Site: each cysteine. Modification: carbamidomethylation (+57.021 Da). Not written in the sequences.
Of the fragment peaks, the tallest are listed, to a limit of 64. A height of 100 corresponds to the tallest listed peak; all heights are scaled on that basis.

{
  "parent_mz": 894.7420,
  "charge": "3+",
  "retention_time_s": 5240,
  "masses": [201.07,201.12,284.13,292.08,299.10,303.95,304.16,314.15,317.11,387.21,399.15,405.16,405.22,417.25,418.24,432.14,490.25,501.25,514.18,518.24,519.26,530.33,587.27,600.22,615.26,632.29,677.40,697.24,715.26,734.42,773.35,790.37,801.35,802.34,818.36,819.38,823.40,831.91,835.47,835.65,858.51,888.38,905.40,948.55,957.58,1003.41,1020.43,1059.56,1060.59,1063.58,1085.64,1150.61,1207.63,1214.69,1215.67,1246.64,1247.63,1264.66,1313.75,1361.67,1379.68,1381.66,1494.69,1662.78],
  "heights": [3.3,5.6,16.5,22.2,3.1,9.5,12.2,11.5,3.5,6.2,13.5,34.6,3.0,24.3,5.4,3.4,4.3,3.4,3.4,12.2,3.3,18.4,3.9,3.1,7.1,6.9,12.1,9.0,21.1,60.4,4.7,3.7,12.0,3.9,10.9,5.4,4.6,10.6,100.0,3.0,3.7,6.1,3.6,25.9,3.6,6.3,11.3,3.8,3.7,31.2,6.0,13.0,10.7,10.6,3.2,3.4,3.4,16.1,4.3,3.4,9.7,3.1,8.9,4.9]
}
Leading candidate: MCLLNWSDPADDGGSDITGFIIER
Confidence: 99%
Modifications: only the fixed ones; Molecular formula: C115H176N30O40S2; Calculated monoisotopic mass: 2681.2102 Da; Share of listed intensity explained: 79%; Bond coverage: 19 of 23; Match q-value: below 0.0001; Protein match: Titin (Ttn, A2ASS6); Organism: Mus musculus
Interpreted peaks: 304.16 = y2; 417.25 = y3; 530.33 = y4; 677.40 = y5; 734.42 = y6; 835.47 = y7; 418.24 = y7++; 948.55 = y8; 1063.58 = y9; 1150.61 = y10; 1207.63 = y11; 1264.66 = y12; 1379.68 = y13; 1662.78 = y16; 831.91 = y16++; 292.08 = b2; 405.16 = b3; 518.24 = b4; 632.29 = b5; 818.36 = b6; 905.40 = b7; 1020.43 = b8; 1246.64 = y12-H2O; 1247.63 = y12-NH3; 1361.67 = y13-H2O; 823.40 = y16-NH3++; 615.26 = b5-NH3; 801.35 = b6-NH3; 888.38 = b7-NH3; 1003.41 = b8-NH3; 490.25 = a4; 790.37 = a6; 284.13 = internal-DPA; 317.11 = internal-DGGS; 387.21 = internal-CLL; 399.15 = internal-DPAD; 501.25 = internal-CLLN

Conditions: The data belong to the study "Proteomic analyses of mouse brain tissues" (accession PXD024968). Species sampled: Mus musculus. The study examines brain proteome changes in a creatine transporter (Slc6a8) knockout mouse model of creatine transporter deficiency and the effect of intranasal dodecyl creatine ester treatment. Label-free proteomics was done on cortex, hippocampus, cerebellum, brain stem and muscle from wild-type, vehicle-treated knockout and treated knockout mice (8 per group). This run set holds vehicle-treated knockout and wild-type mice. The proteins underwent trypsin digestion. Instrument: Q Exactive HF (fragmentation by HCD).